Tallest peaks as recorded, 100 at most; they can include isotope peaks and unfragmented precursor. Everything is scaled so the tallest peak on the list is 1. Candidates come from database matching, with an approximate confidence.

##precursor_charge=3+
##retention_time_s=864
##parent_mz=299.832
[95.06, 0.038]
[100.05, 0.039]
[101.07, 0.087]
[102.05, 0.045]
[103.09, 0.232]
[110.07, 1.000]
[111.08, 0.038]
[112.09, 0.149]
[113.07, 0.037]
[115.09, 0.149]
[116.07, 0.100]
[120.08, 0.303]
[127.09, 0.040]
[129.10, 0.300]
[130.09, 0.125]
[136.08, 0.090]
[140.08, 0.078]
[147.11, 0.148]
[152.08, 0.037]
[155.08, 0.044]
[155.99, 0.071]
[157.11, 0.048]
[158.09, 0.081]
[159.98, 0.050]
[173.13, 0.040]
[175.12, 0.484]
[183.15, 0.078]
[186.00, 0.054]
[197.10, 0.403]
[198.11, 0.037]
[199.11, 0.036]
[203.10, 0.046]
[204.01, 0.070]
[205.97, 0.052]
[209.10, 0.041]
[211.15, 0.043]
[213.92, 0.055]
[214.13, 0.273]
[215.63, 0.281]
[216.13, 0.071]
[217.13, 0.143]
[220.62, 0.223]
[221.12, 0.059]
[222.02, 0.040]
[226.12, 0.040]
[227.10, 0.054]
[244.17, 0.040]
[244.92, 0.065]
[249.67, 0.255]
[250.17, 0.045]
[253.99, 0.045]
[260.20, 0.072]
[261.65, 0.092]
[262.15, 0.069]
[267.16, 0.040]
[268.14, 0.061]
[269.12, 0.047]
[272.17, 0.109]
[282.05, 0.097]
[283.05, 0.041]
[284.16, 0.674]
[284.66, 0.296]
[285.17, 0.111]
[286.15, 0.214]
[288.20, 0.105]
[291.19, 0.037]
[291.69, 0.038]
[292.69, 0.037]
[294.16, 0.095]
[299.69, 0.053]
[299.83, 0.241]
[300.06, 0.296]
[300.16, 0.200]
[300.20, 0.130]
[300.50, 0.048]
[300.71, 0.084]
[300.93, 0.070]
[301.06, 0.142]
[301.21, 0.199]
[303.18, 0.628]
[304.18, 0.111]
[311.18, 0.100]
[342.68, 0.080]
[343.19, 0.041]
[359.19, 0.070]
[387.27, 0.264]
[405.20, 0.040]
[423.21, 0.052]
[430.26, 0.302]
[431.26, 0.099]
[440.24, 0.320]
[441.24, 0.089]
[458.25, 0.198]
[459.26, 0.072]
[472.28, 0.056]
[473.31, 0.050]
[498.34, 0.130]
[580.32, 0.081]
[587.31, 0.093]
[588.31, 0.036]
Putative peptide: GRPFHQR
Est. probability: 99%
Explained intensity: 47%; Backbone bonds with an ion: 5 of 6; Source protein: Carboxylic ester hydrolase (A0A8R2AJI1); Protein positions: 512-518; Neutral mass: 896.474 Da
Explained peaks: 175.12 [y1]; 303.18 [y2]; 440.24 [y3]; 220.62 [y3(2+)]; 587.31 [y4]; 294.16 [y4(2+)]; 342.68 [y5(2+)]; 214.13 [b2]; 311.18 [b3]; 458.25 [b4]; 157.11 [y1-H2O]; 158.09 [y1-NH3]; 285.17 [y2-H2O]; 286.15 [y2-NH3]; 423.21 [y3-NH3]; 197.10 [b2-NH3]; 430.26 [a4]; 299.83 [parent(3+)]; 101.07 [imm(Q)]; 110.07 [imm(H)]; 112.09 [imm(R-NH3)]; 120.08 [imm(F)]; 111.08 [imm(H) isotope]; 198.11 [b2-NH3 isotope]; 221.12 [y3(2+) isotope]; 304.18 [y2 isotope]; 343.19 [y5(2+) isotope]; 431.26 [a4 isotope]; 441.24 [y3 isotope]; 459.26 [b4 isotope]; 588.31 [y4 isotope]

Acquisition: The biological material was derived from Bombyx mori. Protein digestion was performed with trypsin. Spectra from Orbitrap Exploris 480, fragmentation method HCD.